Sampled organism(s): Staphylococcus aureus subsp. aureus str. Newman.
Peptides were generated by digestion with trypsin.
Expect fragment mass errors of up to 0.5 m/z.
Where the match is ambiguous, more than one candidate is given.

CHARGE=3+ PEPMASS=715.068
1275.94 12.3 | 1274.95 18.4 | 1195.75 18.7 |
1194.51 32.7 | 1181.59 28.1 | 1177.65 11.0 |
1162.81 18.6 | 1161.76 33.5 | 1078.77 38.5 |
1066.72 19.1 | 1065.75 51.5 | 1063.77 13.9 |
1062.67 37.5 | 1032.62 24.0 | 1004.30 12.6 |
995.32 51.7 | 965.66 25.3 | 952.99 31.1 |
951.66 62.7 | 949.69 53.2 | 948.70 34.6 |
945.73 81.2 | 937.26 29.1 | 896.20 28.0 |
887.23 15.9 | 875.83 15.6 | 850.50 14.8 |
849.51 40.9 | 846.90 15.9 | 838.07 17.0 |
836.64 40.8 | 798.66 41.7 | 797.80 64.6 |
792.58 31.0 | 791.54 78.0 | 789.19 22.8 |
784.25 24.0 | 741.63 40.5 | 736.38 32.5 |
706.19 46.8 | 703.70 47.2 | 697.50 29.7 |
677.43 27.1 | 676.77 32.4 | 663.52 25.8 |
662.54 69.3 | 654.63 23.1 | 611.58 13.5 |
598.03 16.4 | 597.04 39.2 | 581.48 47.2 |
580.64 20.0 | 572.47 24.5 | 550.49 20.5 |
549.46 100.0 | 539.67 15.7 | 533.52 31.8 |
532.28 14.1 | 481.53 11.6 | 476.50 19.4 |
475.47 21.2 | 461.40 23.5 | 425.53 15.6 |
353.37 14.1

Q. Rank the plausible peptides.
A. K[Label:13C(6)15N(2)]K[Label:13C(6)15N(2)]DALTYIENC[Carbamidomethyl]ELPVVVK[Label:13C(6)15N(2)], 99%

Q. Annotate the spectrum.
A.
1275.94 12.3 unassigned | 1274.95 18.4 unassigned | 1195.75 18.7 unassigned |
1194.51 32.7 unassigned | 1181.59 28.1 unassigned | 1177.65 11.0 unassigned |
1162.81 18.6 unassigned | 1161.76 33.5 unassigned | 1078.77 38.5 b9 |
1066.72 19.1 y9 M+1 | 1065.75 51.5 y9 | 1063.77 13.9 unassigned |
1062.67 37.5 unassigned | 1032.62 24.0 unassigned | 1004.30 12.6 y17++ |
995.32 51.7 b17++ | 965.66 25.3 unassigned | 952.99 31.1 unassigned |
951.66 62.7 y8 | 949.69 53.2 b8 | 948.70 34.6 unassigned |
945.73 81.2 b16++ | 937.26 29.1 unassigned | 896.20 28.0 b15++ |
887.23 15.9 b15-H2O++ | 875.83 15.6 unassigned | 850.50 14.8 unassigned |
849.51 40.9 unassigned | 846.90 15.9 b14++ | 838.07 17.0 unassigned |
836.64 40.8 b7 | 798.66 41.7 unassigned | 797.80 64.6 unassigned |
792.58 31.0 y7 M+1 | 791.54 78.0 y7 | 789.19 22.8 b13-H2O++ |
784.25 24.0 unassigned | 741.63 40.5 b12++ | 736.38 32.5 y12++ |
706.19 46.8 unassigned | 703.70 47.2 unassigned | 697.50 29.7 unassigned |
677.43 27.1 unassigned | 676.77 32.4 b11++ | 663.52 25.8 y6 M+1 |
662.54 69.3 y6 | 654.63 23.1 y11++ | 611.58 13.5 unassigned |
598.03 16.4 unassigned | 597.04 39.2 b10++ | 581.48 47.2 unassigned |
580.64 20.0 unassigned | 572.47 24.5 b5 | 550.49 20.5 y5 M+1 |
549.46 100.0 y5 | 539.67 15.7 unassigned | 533.52 31.8 y9++ |
532.28 14.1 unassigned | 481.53 11.6 unassigned | 476.50 19.4 unassigned |
475.47 21.2 b8++ | 461.40 23.5 unassigned | 425.53 15.6 unassigned |
353.37 14.1 y3

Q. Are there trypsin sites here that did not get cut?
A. No missed sites.

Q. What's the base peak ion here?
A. The m/z 549.46 peak is y5, meaning the last 5 residues (PVVVK), charge 1+.

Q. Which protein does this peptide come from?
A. Phosphoribosylamine--glycine ligase (purD, P65895), residues 127 to 144.

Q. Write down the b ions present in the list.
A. b5, b7, b8, b9, b10, b11, b12, b14, b15, b16 and b17.